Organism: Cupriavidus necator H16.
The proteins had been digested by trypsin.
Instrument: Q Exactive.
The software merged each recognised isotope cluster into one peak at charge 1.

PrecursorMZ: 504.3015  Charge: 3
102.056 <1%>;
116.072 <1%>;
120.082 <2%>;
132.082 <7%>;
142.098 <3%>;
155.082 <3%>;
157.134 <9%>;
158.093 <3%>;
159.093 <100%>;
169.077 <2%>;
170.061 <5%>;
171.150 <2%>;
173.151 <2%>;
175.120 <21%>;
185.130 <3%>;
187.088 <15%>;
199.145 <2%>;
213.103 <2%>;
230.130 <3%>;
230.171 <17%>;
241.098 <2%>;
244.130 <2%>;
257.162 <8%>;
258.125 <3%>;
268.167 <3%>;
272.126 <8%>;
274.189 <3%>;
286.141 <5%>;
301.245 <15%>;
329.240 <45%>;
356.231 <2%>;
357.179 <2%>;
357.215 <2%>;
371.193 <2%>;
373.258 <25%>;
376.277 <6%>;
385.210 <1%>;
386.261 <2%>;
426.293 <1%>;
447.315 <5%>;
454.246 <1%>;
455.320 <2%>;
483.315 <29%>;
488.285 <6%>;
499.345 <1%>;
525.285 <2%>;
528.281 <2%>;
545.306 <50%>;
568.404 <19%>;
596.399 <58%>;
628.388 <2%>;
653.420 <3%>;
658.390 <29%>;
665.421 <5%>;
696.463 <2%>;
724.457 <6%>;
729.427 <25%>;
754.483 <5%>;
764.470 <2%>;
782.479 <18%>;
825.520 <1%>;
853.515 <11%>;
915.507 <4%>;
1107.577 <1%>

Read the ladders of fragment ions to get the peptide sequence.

The 3+ precursor at m/z 504.3015 corresponds to a neutral mass of 1509.883 Da.

y series, read from the C-terminus, beginning at water plus a proton (19.018):
y1 175.120: +156.102 = R
y2 274.189: +99.069 = V
y3 373.258: +99.069 = V
y4 488.285: +115.027 = D
y5 545.306: +57.021 = G
y6 658.390: +113.084 = L/I
y7 729.427: +71.037 = A
y8 915.507: +186.080 = W
MH+ - last y ion: 595.38 = unidentified residues

Series: b; read from: N-terminus; start: a proton (1.007):
b1 329.240: +328.233 = V with the terminal +229.16
b2 426.293: +97.053 = P
b3 483.315: +57.022 = G
b4 596.399: +113.084 = L/I
b5 782.479: +186.080 = W
b6 853.515: +71.036 = A

Matched peptide: [+229.1629]-VPGLWAIGDVVR. Calculated mass: 1509.887 Da. These steps cannot tell L from I.

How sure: high, 99%
Labelled peaks: 155.082 [internal PG], 157.134 [internal AI-CO], 158.093 [y1-NH3], 159.093 [imm(W)], 171.150 [internal VV-CO], 175.120 [y1], 185.130 [internal AI], 199.145 [internal VV], 230.130 [internal WA-CO], 230.171 [intact tag], 257.162 [y2-NH3], 258.125 [internal WA], 268.167 [internal PGL], 272.126 [internal GDV], 274.189 [y2], 286.141 [internal IGD], 301.245 [a1], 329.240 [b1], 356.231 [y3-NH3], 357.179 [internal AIGD], 371.193 [internal GDVV], 373.258 [y3], 385.210 [internal IGDV], 426.293 [b2], 454.246 [internal PGLW], 455.320 [a3], 483.315 [b3], 488.285 [y4], 525.285 [internal PGLWA], 528.281 [y5-NH3], 545.306 [y5], 568.404 [a4], 596.399 [b4], 658.390 [y6], 729.427 [y7], 754.483 [a5], 764.470 [b5-H2O], 782.479 [b5], 825.520 [a6], 853.515 [b6], 915.507 [y8]